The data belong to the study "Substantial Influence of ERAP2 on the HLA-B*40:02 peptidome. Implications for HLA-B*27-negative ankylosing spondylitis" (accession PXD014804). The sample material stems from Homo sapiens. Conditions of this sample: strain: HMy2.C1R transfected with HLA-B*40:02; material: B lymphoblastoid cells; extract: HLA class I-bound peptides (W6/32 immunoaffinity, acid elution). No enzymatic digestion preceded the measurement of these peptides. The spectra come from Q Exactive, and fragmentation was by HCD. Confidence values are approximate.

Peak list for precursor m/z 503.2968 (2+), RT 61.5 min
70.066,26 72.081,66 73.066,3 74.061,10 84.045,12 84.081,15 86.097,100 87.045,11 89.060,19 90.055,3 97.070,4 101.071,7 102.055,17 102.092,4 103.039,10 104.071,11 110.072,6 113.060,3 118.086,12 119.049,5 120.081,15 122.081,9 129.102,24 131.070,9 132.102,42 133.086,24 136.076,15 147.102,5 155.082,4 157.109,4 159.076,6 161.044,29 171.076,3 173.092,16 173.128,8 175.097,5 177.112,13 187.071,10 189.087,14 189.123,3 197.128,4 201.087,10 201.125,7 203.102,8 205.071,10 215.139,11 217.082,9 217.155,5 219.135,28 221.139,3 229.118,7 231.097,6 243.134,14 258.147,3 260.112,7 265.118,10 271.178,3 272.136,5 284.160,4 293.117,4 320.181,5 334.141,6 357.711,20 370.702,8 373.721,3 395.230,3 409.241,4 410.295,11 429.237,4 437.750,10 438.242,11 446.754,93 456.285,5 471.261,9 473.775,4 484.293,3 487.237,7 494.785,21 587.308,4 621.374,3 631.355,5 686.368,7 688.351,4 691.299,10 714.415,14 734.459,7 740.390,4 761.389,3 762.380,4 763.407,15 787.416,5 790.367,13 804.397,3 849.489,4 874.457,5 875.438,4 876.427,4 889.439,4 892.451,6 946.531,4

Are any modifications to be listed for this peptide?
No, there is none to report.

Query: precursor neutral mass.
In daltons, 1004.579, from (m/z − 1.00728) × 2.

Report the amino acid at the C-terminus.
Leucine or isoleucine (L/I)

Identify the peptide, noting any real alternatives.
RDIVFSRL
Certainty: 0.99
Other candidates: n/a

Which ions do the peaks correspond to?
132.102 y(1)
621.374 y(5)
734.459 y(6)
849.489 y(7)
272.136 b(2)
484.293 b(4)
631.355 b(5)
437.750 b(7)++
271.178 y(2)-NH3
429.237 b(7)-NH3++
494.785 prec-NH3++
72.081 imm V
86.097 imm L/I
120.081 imm F

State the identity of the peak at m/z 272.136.
At m/z 272.136: b(2), corresponding to the first 2 residues (RD), charge 1+.